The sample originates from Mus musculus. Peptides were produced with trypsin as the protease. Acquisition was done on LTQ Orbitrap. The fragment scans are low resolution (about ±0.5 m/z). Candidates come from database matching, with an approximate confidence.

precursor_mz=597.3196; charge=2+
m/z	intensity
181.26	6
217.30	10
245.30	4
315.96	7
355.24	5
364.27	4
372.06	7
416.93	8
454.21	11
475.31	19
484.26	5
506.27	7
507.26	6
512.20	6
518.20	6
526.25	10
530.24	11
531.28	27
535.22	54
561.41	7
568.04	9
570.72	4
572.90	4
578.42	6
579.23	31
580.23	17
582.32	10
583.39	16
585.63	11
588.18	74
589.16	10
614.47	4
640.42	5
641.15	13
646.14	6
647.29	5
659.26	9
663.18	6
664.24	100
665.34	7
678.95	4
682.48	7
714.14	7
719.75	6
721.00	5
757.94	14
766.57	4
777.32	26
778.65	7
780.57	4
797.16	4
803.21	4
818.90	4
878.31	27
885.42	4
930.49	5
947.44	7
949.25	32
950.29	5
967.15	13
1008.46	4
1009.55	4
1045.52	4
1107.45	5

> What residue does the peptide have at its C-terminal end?
Arginine [R].

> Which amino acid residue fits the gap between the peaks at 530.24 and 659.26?
The distance between the peaks is 129.02, which fits the residue mass of glutamate (E), 129.04.

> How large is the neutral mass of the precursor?
A neutral mass of 1192.625 Da follows from (m/z − 1.00728) × 2.

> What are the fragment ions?
535.22 (y4), 664.24 (y5), 777.32 (y6), 878.31 (y7), 949.25 (y8), 475.31 (y8++), 315.96 (b3), 530.24 (b5), 659.26 (b6), 885.42 (b8), 518.20 (y4-NH3), 646.14 (y5-H2O), 1045.52 (y9-NH3), 512.20 (b5-H2O), 588.18 (p-H2O++), 665.34 (y5 isotope), 950.29 (y8 isotope)

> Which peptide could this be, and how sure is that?
MLATLEPEQR(+6)
Certainty: confident